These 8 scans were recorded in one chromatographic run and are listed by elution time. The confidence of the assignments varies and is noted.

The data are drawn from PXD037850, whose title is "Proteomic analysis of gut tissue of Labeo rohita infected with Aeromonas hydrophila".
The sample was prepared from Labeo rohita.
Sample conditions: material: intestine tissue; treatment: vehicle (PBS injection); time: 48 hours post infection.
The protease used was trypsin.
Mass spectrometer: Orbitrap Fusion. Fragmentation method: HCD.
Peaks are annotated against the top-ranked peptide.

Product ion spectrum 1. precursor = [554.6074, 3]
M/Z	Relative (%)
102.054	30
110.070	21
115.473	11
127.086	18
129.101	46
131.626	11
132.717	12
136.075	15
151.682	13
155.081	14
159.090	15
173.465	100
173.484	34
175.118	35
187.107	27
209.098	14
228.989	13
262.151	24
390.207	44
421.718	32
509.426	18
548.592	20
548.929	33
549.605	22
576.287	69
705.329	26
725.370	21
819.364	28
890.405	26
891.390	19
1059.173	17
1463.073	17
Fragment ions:
- 175.118: y1
- 262.151: y2
- 390.207: y3
- 576.287: y4
- 705.329: y5
- 819.364: y6
- 890.405: y7
- 421.718: b7++
- 548.592: parent-NH3+++
- 102.054: imm E
- 159.090: imm W
- 548.929: parent-NH3+++ isotope
Putative peptide: RVKEEEANEWQSR at M+1 [very high]
Bond coverage: 7 of 12; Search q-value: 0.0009; Protein: Ezrin (H4Q32_011304, A0ABQ8LWB2); Species: Labeo rohita; Order not fixed by the main ion series: R1-E6

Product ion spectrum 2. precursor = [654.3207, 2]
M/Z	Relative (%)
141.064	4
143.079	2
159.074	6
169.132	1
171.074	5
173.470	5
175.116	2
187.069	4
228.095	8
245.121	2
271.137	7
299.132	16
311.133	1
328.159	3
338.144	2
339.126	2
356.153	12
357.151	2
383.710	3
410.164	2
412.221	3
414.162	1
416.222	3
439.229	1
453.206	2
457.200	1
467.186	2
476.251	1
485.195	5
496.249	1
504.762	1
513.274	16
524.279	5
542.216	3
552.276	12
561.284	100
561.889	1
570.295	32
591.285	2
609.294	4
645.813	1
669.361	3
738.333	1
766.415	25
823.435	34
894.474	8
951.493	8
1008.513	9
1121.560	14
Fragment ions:
- 175.116: y1
- 416.222: y4
- 513.274: y5
- 570.295: y6
- 669.361: y7
- 766.415: y8
- 383.710: y8++
- 823.435: y9
- 412.221: y9++
- 894.474: y10
- 951.493: y11
- 476.251: y11++
- 1008.513: y12
- 504.762: y12++
- 1121.560: y13
- 561.284: y13++
- 187.069: b2
- 414.162: b5
- 485.195: b6
- 542.216: b7
- 738.333: b9
- 496.249: y5-NH3
- 439.229: y10-NH3++
- 339.126: b4-H2O
- 467.186: b6-H2O
- 159.074: a2
- 457.200: a6
- 143.079: int P[Oxidation]G-CO
- 171.074: int P[Oxidation]G
- 228.095: int P[Oxidation]GG
- 299.132: int P[Oxidation]GGA
- 356.153: int P[Oxidation]GGAG
- 453.206: int P[Oxidation]GGAGP
Putative peptide: GEP[Oxidation]GGAGPVGPP[Oxidation]GAR [moderate]

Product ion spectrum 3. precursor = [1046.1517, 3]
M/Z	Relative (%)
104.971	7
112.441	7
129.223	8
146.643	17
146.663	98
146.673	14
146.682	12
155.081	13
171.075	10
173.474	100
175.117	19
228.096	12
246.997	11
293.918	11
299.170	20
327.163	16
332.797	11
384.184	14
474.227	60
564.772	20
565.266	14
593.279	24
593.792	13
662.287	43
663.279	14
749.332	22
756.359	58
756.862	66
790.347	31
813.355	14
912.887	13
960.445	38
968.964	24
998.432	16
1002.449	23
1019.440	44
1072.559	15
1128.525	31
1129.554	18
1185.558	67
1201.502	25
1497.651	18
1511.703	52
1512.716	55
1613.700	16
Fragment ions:
- 175.117: y1
- 474.227: y4
- 662.287: y6
- 790.347: y7
- 960.445: y9
- 1128.525: y11
- 564.772: y11++
- 1185.558: y12
- 593.279: y12++
- 1511.703: y16
- 756.359: y16++
- 1497.651: b18
- 749.332: b18++
- 813.355: b20++
- 155.081: int GP
- 171.075: int P[Oxidation]G
- 228.096: int P[Oxidation]GG
- 299.170: int GLQ
- 327.163: int P[Oxidation]GGV
- 384.184: int P[Oxidation]GGVG
- 756.862: y16++ isotope
- 1512.716: y16 isotope
Putative peptide: GAP[Oxidation]GSAGNDGAKGEP[Oxidation]GAAGAP[Oxidation]GGVGPAGLQGMP[Oxidation]GER [very low]

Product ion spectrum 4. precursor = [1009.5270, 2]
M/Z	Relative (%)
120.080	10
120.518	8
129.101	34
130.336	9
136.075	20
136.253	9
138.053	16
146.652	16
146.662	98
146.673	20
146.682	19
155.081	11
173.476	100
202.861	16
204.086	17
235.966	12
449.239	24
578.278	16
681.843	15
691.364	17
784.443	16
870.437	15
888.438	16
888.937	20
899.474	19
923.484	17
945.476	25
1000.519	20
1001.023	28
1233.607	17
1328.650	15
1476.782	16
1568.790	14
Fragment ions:
- 449.239: y4
- 578.278: y5
- 691.364: y6
- 1233.607: y11
- 888.438: y16++
- 784.443: b7
- 899.474: b8
- 1568.790: b14
- 129.101: y1-H2O
- 870.437: b16-NH3++
- 1000.519: parent-NH3++
- 888.937: y16++ isotope
- 1001.023: parent-NH3++ isotope
Putative peptide: KLEGDIKDLEGQIETSNK at M+1 [high]
Bond coverage: 6 of 17; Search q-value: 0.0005; Protein: Myosin-11-like isoform X1 (ROHU_015601, A0A498NNZ3); Species: Labeo rohita; Order not fixed by the main ion series: K1-L2, E3-K7, L9-Q12, T15-K18

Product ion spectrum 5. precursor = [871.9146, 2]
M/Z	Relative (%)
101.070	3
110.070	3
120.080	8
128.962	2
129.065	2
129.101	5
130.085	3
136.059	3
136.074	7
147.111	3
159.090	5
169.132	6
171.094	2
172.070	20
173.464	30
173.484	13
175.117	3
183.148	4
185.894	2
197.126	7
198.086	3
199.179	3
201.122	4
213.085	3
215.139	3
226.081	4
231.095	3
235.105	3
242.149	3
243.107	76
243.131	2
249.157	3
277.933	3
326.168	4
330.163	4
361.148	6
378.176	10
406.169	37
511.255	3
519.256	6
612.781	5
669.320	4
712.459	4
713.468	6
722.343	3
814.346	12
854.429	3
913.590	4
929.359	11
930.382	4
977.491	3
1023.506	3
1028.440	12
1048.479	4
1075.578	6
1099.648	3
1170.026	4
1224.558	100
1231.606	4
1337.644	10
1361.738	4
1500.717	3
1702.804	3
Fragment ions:
- 175.117: y1
- 814.346: y6
- 1028.440: y8
- 1224.558: y10
- 612.781: y10++
- 1337.644: y11
- 669.320: y11++
- 1500.717: y12
- 172.070: b1
- 243.107: b2
- 406.169: b3
- 519.256: b4
- 226.081: b2-NH3
- 378.176: a3
- 169.132: int PV-CO
- 197.126: int PV
- 235.105: int AY
- 101.070: imm Q
- 136.074: imm Y
Putative peptide: [Carbamyl]-QAYLPVVDYNTC[Carbamidomethyl]TR [high]
Bond coverage: 7 of 13; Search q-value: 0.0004; Protein: pancreatic elastase (ROHU_002227, A0A498NIE7); Species: Labeo rohita; Order not fixed by the main ion series: P5-V6, V7-D8, Y9-T13

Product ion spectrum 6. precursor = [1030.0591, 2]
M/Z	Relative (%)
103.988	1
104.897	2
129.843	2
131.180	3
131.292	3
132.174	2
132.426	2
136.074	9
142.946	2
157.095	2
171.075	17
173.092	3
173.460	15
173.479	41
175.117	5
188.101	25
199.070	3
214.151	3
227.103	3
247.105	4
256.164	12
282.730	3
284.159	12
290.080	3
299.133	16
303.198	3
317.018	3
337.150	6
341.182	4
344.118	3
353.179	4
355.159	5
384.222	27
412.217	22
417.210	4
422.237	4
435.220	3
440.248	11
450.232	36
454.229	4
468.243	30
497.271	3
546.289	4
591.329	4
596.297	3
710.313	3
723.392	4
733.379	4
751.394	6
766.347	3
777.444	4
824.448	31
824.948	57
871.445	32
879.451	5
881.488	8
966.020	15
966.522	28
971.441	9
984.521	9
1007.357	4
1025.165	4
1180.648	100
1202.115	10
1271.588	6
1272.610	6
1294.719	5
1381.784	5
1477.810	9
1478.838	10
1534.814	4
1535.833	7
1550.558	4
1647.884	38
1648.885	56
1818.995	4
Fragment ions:
- 175.117: y1
- 546.289: y4
- 871.445: y7
- 984.521: y8
- 1180.648: y10
- 1477.810: y13
- 1647.884: y15
- 824.448: y15++
- 966.020: y18++
- 299.133: b4
- 412.217: b5
- 879.451: b10
- 966.522: y8-H2O
- 384.222: a5
- 284.159: int P[Oxidation]GL
- 341.182: int GLP[Oxidation]G
- 355.159: int P[Oxidation]GPS
- 454.229: int P[Oxidation]GLP[Oxidation]G
- 468.243: int P[Oxidation]GPSL
- 824.948: y15++ isotope
- 1648.885: y15 isotope
Putative peptide: GAP[Oxidation]GLP[Oxidation]GPSLPVLPVEELER [low]

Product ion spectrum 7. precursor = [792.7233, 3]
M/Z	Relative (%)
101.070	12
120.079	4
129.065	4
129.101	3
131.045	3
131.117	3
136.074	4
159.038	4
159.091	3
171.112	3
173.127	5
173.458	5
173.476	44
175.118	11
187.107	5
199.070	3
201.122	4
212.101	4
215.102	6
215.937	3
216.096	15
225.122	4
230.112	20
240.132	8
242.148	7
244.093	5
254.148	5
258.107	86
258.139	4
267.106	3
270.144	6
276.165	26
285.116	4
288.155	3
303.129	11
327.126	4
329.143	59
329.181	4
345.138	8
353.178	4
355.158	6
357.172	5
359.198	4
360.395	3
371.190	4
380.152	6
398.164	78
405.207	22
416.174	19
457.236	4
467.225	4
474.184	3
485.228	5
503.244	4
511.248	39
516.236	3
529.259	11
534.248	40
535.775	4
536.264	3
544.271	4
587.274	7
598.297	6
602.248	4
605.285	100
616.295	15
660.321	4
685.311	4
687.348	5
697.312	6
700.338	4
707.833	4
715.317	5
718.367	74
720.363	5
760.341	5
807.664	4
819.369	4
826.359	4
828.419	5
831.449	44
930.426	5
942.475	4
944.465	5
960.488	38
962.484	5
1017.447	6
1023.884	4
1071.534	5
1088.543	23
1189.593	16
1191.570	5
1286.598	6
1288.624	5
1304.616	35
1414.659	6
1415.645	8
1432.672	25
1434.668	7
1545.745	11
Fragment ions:
- 175.118: y1
- 276.165: y2
- 405.207: y3
- 534.248: y4
- 605.285: y5
- 718.367: y6
- 831.449: y7
- 960.488: y8
- 1088.543: y9
- 1189.593: y10
- 1304.616: y11
- 1432.672: y12
- 1545.745: y13
- 159.038: b1
- 258.107: b2
- 329.143: b3
- 416.174: b4
- 529.259: b5
- 616.295: b6
- 944.465: b9
- 516.236: y4-H2O
- 587.274: y5-H2O
- 942.475: y8-H2O
- 1071.534: y9-NH3
- 535.775: y9-H2O++
- 536.264: y9-NH3++
- 1286.598: y11-H2O
- 1414.659: y12-H2O
- 1415.645: y12-NH3
- 707.833: y12-H2O++
- 828.419: y14-H2O++
- 398.164: b4-H2O
- 511.248: b5-H2O
- 685.311: b7-H2O
- 131.045: a1
- 230.112: a2
- 171.112: int VA
- 173.127: int SL-CO
- 201.122: int SL
- 216.096: int SQ
- 242.148: int QL
- 244.093: int QD
- 270.144: int SLS-H2O
- 285.116: int SSQ-H2O
- 288.155: int SLS
- 303.129: int SSQ
- 327.126: int QDT-H2O
- 329.181: int SQL
- 345.138: int QDT
- 353.178: int QEL-H2O
- 357.172: int LQD
- 371.190: int QEL
- 457.236: int SQLQ
- 485.228: int QLQD
- 101.070: imm Q
Putative peptide: [Carbamyl]-DVASLSSQLQDTQELLAEETR [high]
Bond coverage: 19 of 20; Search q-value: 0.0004; Protein: Myosin-11-like isoform X1 (ROHU_015601, A0A498NNZ3); Species: Labeo rohita; Order not fixed by the main ion series: S7-Q8

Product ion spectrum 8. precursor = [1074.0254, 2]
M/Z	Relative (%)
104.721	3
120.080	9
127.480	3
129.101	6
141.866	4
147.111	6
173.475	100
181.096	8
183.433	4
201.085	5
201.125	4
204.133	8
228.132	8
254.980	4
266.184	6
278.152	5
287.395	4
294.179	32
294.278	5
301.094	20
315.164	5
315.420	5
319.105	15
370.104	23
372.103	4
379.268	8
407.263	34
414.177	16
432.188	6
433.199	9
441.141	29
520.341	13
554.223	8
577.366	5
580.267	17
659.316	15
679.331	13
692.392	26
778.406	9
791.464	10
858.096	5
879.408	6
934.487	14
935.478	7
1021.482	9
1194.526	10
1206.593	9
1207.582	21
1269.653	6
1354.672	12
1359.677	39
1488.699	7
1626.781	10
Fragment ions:
- 147.111: y1
- 433.199: y4
- 580.267: y5
- 679.331: y6
- 778.406: y7
- 934.487: y9
- 1359.677: y13
- 1488.699: y14
- 319.105: b3
- 432.188: b4
- 659.316: b6
- 129.101: y1-H2O
- 301.094: b3-H2O
- 414.177: b4-H2O
- 315.164: int SLN
- 120.080: imm F
Putative peptide: [Carbamyl]-GMSLNLEPDNVGVVVFGNDK [high]
Bond coverage: 10 of 19; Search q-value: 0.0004; Order not fixed by the main ion series: G1-S3, N5-L6, P8-V11, G12-V13, G17-D19